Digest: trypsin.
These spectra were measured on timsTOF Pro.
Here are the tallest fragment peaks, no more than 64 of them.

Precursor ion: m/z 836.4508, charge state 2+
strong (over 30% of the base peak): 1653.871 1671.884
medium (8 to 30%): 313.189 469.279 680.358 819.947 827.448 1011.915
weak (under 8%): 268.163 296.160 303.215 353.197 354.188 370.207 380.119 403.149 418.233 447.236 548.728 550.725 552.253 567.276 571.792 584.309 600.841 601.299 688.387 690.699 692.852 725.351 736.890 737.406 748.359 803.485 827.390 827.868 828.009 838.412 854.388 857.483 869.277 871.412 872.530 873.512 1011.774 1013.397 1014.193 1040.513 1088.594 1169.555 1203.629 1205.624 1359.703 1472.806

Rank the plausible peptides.
QAIGVDTDALAKAEAAK
Certainty: very high, 99%

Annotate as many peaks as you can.
418.233  y4
688.387  y7
872.530  y9
1088.594  y11
1203.629  y12
1359.703  y14
680.358  y14 2+
1472.806  y15
736.890  y15 2+
313.189  b3
370.207  b4
469.279  b5
584.309  b6
871.412  b9
296.160  b3-NH3
567.276  b6-NH3
854.388  b9-NH3
827.448  prec-H2O 2+
1671.884  prec
403.149  int(DTDA)